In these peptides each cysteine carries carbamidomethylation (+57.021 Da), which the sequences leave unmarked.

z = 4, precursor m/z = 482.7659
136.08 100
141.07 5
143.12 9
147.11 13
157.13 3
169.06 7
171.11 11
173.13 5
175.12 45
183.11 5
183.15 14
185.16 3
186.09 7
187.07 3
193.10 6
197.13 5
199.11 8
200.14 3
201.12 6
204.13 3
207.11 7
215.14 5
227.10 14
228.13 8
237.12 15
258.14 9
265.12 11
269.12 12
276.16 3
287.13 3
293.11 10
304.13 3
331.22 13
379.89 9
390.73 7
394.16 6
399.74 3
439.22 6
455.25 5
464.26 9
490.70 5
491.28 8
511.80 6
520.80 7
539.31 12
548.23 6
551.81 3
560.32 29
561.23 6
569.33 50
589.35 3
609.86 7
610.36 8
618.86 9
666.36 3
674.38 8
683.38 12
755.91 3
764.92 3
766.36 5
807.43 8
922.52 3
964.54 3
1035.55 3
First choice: IGGATYQ(+0.98)VPIEVRPDRR (very strong, 99%)
PTMs: deamidation on Q7 | Elemental formula: C84H138N26O26 | Calculated monoisotopic mass: 1927.0276 Da | Share of listed intensity explained: 67% | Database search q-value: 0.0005 | Protein's organism: Roseburia intestinalis | Precursor neutral mass: 1927.034 Da | Residues whose order the peaks leave open: I1-G2, A4-T5, V12-D15
Fragment annotation:
136.08,Imm-Y
143.12,a2
171.11,b2
175.12,y1
186.09,int(GGA)
197.13,int(VP)
200.14,a3
228.13,b3
237.12,int(TY-CO)
265.12,int(TY)
287.13,int(GGAT)
293.11,int(YQ(+0.98))
331.22,y2
379.89,y9+++
390.73,y6-H2O++
394.16,int(TYQ(+0.98))
399.74,y6++
455.25,y7-H2O++
464.26,y7++
511.80,y8-H2O++
520.80,y8++
560.32,y9-H2O++
569.33,y9++
609.86,y10-H2O++
610.36,y10-H2O++ M+1
618.86,y10++
674.38,y11-H2O++
683.38,y11++
755.91,y12-H2O++
764.92,y12++

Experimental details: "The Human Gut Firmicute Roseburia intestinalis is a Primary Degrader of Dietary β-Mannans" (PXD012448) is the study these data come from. organism=Roseburia intestinalis L1-82. The study asks how the gut Firmicute Roseburia intestinalis degrades dietary β-mannans. Cultures grown on YCFA with glucose or acetylated galactoglucomannan (AcGGM) as sole carbon source were compared by label-free proteomics of gel-fractionated proteins. Sample details: strain: L1-82; genome: PRJNA30005; medium: YCFA with 0.5% acetylated galactoglucomannan; time: mid-exponential phase. Peptides were generated by digestion with trypsin. Measured on Q Exactive (HCD).